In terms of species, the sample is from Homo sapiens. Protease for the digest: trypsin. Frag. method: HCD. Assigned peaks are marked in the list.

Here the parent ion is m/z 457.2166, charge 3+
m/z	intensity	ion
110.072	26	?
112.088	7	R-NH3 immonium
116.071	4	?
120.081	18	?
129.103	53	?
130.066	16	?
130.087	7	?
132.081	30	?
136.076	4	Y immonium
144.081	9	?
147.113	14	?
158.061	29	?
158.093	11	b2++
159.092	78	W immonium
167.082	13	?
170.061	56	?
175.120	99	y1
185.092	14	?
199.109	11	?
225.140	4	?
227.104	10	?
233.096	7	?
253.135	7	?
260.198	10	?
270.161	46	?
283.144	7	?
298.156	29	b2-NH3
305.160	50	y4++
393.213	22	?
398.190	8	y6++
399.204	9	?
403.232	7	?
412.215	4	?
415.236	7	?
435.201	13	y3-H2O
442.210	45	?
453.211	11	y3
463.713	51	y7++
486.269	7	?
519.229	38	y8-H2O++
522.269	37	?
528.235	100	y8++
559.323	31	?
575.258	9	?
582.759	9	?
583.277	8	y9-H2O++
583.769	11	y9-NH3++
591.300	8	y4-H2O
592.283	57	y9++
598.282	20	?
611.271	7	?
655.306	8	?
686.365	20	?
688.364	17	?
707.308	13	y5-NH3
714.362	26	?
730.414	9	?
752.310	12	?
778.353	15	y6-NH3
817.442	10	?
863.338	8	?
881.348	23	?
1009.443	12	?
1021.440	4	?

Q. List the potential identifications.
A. WKEMADRYDR
Confidence: 99%

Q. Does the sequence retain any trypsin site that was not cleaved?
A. The peptide has 2, after K2 and R7.

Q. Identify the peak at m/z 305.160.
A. What appears at m/z 305.160 is y4++, namely the last 4 residues (RYDR), charge 2+.

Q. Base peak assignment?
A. m/z 528.235 corresponds to y8++, i.e. the last 8 residues (EMADRYDR), charge 2+.